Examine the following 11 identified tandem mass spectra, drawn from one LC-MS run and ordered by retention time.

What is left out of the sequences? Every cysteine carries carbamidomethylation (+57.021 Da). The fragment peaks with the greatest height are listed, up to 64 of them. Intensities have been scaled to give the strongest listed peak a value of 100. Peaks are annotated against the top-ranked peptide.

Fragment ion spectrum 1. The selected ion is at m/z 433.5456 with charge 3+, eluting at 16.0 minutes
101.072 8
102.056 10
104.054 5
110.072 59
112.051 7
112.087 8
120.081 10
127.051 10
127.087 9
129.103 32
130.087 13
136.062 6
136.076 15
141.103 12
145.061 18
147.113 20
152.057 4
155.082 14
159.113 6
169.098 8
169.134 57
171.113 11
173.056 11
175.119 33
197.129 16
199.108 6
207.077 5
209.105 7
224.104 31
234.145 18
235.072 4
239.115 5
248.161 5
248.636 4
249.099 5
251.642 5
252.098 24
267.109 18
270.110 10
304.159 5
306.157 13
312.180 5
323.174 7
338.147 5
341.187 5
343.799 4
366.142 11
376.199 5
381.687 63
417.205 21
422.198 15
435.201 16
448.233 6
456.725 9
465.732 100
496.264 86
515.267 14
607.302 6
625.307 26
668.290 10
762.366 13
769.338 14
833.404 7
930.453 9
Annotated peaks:
102.056 → imm. E
110.072 → imm. H
112.087 → imm. R-NH3
127.087 → int. GP-CO
141.103 → int. PA-CO
145.061 → a2
155.082 → int. GP
169.098 → int. PA
169.134 → int. PV-CO
173.056 → b2
175.119 → y1
197.129 → int. PV
209.105 → int. AH
239.115 → int. HE-CO
248.636 → y4(2+)
249.099 → int. HE-H2O
252.098 → b3-H2O
267.109 → int. HE
270.110 → b3
306.157 → int. PAH
312.180 → y2
338.147 → int. AHE
376.199 → y10(3+)
381.687 → y6(2+)
417.205 → y7(2+)
435.201 → int. PAHE
456.725 → y8-H2O(2+)
465.732 → y8(2+)
496.264 → y4
515.267 → y9(2+)
607.302 → y5-H2O
625.307 → y5
762.366 → y6
833.404 → y7
930.453 → y8
Best match: DGPVPAHEPSHR, probability 0.99
Protein match: Coiled-coil domain-containing protein 9 (CCDC9, Q9Y3X0)

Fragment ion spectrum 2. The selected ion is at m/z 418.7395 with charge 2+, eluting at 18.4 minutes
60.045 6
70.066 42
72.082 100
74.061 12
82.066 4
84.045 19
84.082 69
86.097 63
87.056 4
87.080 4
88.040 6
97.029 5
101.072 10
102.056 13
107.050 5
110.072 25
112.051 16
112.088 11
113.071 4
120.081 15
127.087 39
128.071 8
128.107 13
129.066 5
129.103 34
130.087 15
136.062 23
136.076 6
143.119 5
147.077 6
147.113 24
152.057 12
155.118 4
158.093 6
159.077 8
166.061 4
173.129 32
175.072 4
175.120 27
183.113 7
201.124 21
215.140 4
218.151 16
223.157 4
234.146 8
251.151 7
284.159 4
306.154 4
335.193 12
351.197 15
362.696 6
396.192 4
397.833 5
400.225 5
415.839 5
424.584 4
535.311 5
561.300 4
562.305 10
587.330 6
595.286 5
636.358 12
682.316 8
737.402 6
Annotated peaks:
60.045 → imm. S
72.082 → imm. V
74.061 → imm. T
84.082 → imm. K-NH3
86.097 → imm. L/I
129.103 → y1-H2O
130.087 → y1-NH3
147.113 → y1
173.129 → a2
183.113 → b2-H2O
201.124 → b2
234.146 → y2
284.159 → b3-H2O
335.193 → y3
535.311 → y5
636.358 → y6
737.402 → y7
Best match: VTTSITSK, probability 0.99
Protein match: FYN-binding protein 1 (FYB1, O15117)

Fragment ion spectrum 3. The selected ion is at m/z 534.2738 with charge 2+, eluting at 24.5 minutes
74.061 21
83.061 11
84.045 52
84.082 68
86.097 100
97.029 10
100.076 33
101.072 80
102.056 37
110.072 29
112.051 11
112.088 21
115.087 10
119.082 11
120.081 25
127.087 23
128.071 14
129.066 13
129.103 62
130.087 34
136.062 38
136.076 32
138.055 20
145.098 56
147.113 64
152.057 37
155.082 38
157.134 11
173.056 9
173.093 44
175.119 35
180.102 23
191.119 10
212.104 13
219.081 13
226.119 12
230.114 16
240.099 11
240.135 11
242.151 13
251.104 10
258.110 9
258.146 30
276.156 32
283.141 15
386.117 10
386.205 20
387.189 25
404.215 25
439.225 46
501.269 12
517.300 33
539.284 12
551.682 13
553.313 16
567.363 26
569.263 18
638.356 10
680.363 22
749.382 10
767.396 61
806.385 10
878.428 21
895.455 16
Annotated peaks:
74.061 → imm. T
84.045 → imm. E-H2O
84.082 → imm. K-NH3
86.097 → imm. L/I
101.072 → imm. Q
102.056 → imm. E
129.103 → y1-H2O
130.087 → y1-NH3
136.076 → imm. Y
145.098 → a2
147.113 → y1
155.082 → b2-H2O
173.093 → b2
212.104 → int. TQ-H2O
230.114 → int. TQ
240.099 → int. QE-H2O
242.151 → int. LQ
251.104 → int. SY
258.110 → int. QE
258.146 → y2-H2O
276.156 → y2
283.141 → b3-H2O
386.205 → y3-H2O
387.189 → y3-NH3
404.215 → y3
439.225 → y7-H2O(2+)
517.300 → y4
680.363 → y5
749.382 → y6-H2O
767.396 → y6
878.428 → y7-NH3
895.455 → y7
Best match: ATQSYLQEK, probability 0.99
Protein match: YLP motif-containing protein 1 (YLPM1, P49750)

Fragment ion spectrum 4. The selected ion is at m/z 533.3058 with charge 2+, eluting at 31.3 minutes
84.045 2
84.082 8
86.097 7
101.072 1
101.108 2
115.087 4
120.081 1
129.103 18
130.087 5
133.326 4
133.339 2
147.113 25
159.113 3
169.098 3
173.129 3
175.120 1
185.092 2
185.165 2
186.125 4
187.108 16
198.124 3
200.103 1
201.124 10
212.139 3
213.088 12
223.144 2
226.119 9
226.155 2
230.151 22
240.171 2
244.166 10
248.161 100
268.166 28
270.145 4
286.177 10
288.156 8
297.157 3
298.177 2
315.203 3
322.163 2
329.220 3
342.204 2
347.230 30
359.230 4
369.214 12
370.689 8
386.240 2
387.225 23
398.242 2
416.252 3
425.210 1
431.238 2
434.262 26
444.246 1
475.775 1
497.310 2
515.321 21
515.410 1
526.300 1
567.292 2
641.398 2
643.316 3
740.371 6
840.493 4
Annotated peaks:
84.045 → imm. Q-NH3
84.082 → imm. K-NH3
86.097 → imm. L/I
101.072 → imm. Q
101.108 → imm. K
129.103 → y1-H2O
130.087 → y1-NH3
147.113 → y1
198.124 → a2
226.119 → b2
226.155 → y2-H2O
244.166 → y2
297.157 → b3
298.177 → y3-NH3
315.203 → y3
369.214 → y4-NH3
386.240 → y4
425.210 → b4
567.292 → b6
641.398 → y7
840.493 → y9
Best match: PQAQAALAAPK, probability 0.90; KEKHVEPAK, probability 0.05
The evidence is split between these peptides.

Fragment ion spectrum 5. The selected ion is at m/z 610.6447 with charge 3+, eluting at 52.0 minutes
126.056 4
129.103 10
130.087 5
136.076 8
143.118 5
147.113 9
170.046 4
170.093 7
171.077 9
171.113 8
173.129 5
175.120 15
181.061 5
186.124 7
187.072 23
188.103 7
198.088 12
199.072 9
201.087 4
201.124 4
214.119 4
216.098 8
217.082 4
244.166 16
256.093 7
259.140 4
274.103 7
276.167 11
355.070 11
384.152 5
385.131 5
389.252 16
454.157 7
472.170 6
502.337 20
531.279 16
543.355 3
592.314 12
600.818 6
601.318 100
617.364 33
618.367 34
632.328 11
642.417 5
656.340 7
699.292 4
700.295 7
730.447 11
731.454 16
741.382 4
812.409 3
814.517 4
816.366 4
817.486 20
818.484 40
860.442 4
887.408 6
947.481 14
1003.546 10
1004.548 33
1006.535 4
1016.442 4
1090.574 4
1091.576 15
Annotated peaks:
129.103 → y1-H2O
130.087 → y1-NH3
143.118 → a2
147.113 → y1
171.113 → b2
531.279 → y5
632.328 → y6
741.382 → b7
812.409 → b8
860.442 → y8
947.481 → y9
Best match: VAELEAQAASEVTPTGEK, probability 0.90
Protein match: Homer protein homolog 3 (HOMER3, Q9NSC5)
Apparently also in the isolation window: QSGESIDIITR [z=2] - y1 175.120, b2 216.098, y2 276.167, y3 389.252, y4 502.337, y5 617.364, y6 730.447, y7 817.486, y9 1003.546, y10 1090.574

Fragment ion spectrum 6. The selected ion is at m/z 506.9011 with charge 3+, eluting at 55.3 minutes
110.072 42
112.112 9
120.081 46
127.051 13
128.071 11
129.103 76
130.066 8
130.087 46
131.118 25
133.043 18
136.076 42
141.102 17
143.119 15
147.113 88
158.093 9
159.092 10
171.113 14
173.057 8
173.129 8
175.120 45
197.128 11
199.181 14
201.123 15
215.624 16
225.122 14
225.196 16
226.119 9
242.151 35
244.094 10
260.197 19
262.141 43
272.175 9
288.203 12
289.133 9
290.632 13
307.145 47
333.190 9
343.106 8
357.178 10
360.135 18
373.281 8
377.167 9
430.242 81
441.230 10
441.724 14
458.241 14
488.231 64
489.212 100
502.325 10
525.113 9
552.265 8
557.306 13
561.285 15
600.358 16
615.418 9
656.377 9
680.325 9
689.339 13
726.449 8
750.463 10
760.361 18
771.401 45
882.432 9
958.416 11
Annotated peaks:
136.076 → imm. Y
158.093 → y1-NH3
175.120 → y1
215.624 → y4(2+)
333.190 → y3
430.242 → y4
561.285 → y5
689.339 → y7
958.416 → b9
Best match: YDPPLEDGAMPSAR, probability 0.90
Protein match: F-actin-capping protein subunit beta (CAPZB, P47756)

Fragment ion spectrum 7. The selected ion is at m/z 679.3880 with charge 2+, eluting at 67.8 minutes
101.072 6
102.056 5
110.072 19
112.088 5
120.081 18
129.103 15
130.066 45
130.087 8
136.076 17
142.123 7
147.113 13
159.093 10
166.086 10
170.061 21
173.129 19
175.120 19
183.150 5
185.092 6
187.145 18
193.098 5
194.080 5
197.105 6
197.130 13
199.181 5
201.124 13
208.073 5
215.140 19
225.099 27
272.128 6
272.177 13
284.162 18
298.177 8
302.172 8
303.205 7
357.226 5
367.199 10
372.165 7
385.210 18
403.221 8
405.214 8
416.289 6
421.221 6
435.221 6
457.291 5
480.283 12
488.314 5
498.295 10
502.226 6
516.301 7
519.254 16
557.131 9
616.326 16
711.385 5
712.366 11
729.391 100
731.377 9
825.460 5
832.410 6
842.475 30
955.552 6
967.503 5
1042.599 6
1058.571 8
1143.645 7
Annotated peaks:
129.103 → y1-H2O
130.087 → y1-NH3
147.113 → y1
173.129 → int. SL-CO
187.145 → a2
197.130 → b2-H2O
201.124 → int. SL
215.140 → b2
284.162 → int. TSL-H2O
298.177 → b3-H2O
302.172 → int. TSL
385.210 → b4-H2O
403.221 → b4
405.214 → y4
498.295 → b5-H2O
502.226 → y5-NH3
516.301 → b5
519.254 → y5
711.385 → y7-H2O
712.366 → y7-NH3
729.391 → y7
842.475 → y8
955.552 → y9
1042.599 → y10
1143.645 → y11
Best match: ITTSLLPINNGSK, probability 0.99
Protein match: Sorting nexin-1 (SNX1, Q13596)

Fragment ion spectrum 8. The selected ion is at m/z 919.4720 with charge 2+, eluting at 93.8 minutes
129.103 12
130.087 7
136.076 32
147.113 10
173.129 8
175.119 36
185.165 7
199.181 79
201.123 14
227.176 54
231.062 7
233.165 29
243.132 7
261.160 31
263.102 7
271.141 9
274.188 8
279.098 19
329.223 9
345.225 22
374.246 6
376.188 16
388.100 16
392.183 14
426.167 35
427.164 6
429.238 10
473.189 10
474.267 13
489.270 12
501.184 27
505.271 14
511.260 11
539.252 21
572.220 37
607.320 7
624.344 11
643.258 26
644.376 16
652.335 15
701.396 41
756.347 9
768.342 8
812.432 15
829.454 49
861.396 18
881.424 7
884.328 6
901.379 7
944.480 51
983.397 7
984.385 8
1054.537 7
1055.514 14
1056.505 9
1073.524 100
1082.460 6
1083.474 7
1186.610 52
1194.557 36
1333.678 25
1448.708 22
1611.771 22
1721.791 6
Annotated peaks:
136.076 → imm. Y
175.119 → y1
199.181 → a2
227.176 → b2
233.165 → int. FI-CO
243.132 → int. IE
261.160 → int. FI
263.102 → int. DF
274.188 → y2
279.098 → int. YD
345.225 → y3
376.188 → int. DFI
392.183 → int. IYD
426.167 → int. YDF
474.267 → y4
505.271 → b4
539.252 → int. IYDF
624.344 → a5
644.376 → y6
652.335 → b5
701.396 → y7
812.432 → y8-NH3
829.454 → y8
944.480 → y9
1055.514 → y10-H2O
1056.505 → y10-NH3
1073.524 → y10
1186.610 → y11
1333.678 → y12
1448.708 → y13
1611.771 → y14
Best match: LIYDFIEDQGGLEAVR, probability 0.99
Protein match: Actin nucleation-promoting factor WAS (WAS, P42768)

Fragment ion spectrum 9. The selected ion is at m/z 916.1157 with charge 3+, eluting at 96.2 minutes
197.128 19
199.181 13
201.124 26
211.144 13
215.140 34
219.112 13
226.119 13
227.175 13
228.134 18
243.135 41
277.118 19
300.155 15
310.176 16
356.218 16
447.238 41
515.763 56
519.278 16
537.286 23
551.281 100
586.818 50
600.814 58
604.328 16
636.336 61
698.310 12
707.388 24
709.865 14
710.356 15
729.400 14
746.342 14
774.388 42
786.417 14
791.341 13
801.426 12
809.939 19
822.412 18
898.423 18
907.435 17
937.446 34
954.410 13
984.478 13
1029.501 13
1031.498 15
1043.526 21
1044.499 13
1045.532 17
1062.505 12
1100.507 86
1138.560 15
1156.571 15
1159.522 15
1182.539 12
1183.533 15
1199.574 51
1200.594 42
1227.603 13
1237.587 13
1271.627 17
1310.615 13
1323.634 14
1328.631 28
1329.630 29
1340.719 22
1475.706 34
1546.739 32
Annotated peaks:
215.140 → a2
219.112 → int. AF
243.135 → b2
277.118 → int. FE
310.176 → y2
356.218 → b3
447.238 → y3
515.763 → b9(2+)
551.281 → b10(2+)
600.814 → b11(2+)
636.336 → b12(2+)
707.388 → y5
709.865 → b13(2+)
729.400 → b6
774.388 → b14(2+)
786.417 → b7
822.412 → y6
937.446 → y7
1100.507 → y8
1182.539 → y9-NH3
1183.533 → y9-NH3 M+1
1199.574 → y9
1310.615 → y10-H2O
1328.631 → y10
1329.630 → y10 M+1
1475.706 → y11
1546.739 → y12
Best match: LELVHHGPM[Oxidation]AVAFEVYDDFLHYK, probability 0.99
Protein match: Dipeptidyl peptidase 1 (CTSC, P53634)

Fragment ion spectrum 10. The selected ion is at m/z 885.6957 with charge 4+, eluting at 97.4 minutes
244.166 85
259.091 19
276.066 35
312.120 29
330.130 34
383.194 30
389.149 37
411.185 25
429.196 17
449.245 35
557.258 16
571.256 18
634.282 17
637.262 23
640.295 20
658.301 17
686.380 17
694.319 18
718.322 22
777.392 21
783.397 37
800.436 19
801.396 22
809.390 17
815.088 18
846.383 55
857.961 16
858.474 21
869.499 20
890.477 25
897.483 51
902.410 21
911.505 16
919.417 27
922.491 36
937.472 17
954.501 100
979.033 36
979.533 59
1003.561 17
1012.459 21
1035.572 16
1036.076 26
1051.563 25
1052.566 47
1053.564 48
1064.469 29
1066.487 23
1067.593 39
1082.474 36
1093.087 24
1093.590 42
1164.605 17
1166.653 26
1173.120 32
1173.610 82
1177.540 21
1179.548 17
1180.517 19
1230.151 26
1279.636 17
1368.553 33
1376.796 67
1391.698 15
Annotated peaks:
244.166 → y2
259.091 → b2
276.066 → int. CD
312.120 → b3-H2O
330.130 → b3
389.149 → int. LCD
411.185 → b4-H2O
429.196 → b4
449.245 → y8(2+)
557.258 → b5
640.295 → b6-H2O
658.301 → b6
686.380 → y6
783.397 → y7-NH3
800.436 → y7
857.961 → y16(2+)
897.483 → y8
919.417 → b8
922.491 → y17(2+)
937.472 → y9-NH3
954.501 → y9
979.033 → y18(2+)
979.533 → y18(2+) M+1
1035.572 → y19(2+)
1036.076 → y19(2+) M+1
1064.469 → b9-H2O
1067.593 → y10
1082.474 → b9
1093.087 → y20(2+)
1093.590 → y20(2+) M+1
1164.605 → y21-NH3(2+)
1166.653 → y11
1173.120 → y21(2+)
1177.540 → b10-H2O
1376.796 → y13
Best match: EEAVQTFNYLCDLIESNHPIVLGPNNTNLPK, probability 0.99
Protein match: Importin-5 (IPO5, O00410)

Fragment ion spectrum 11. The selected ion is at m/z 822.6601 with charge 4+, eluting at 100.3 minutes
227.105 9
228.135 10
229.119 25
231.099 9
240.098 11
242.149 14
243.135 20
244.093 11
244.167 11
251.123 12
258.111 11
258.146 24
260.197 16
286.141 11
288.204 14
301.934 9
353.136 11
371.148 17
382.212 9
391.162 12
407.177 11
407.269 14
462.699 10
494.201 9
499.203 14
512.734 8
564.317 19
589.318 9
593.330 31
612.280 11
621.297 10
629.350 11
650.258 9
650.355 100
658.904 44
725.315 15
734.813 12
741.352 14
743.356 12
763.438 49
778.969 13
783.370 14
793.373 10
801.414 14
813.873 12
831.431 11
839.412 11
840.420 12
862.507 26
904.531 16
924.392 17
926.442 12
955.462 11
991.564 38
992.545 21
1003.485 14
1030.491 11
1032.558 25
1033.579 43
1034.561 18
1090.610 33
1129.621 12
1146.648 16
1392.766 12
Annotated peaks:
228.135 → int. LGG
244.093 → int. GGE
251.123 → a2
258.146 → int. AVS
260.197 → y2
391.162 → int. GGEF
407.177 → b3
407.269 → y3
494.201 → b4
593.330 → y5
650.355 → y6
763.438 → y7
862.507 → y8
924.392 → b10
991.564 → y9
1090.610 → y10
Best match: MFQSTAGSGGVQEDALM[Oxidation]AVSTLVEVLGGEFLK, probability 0.90
Protein match: Importin subunit beta-1 (KPNB1, Q14974)

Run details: The sample comes from Homo sapiens. The sample: time: 3 h; method: label-free. Enzymatic digestion was performed using trypsin. Dissociation method: HCD.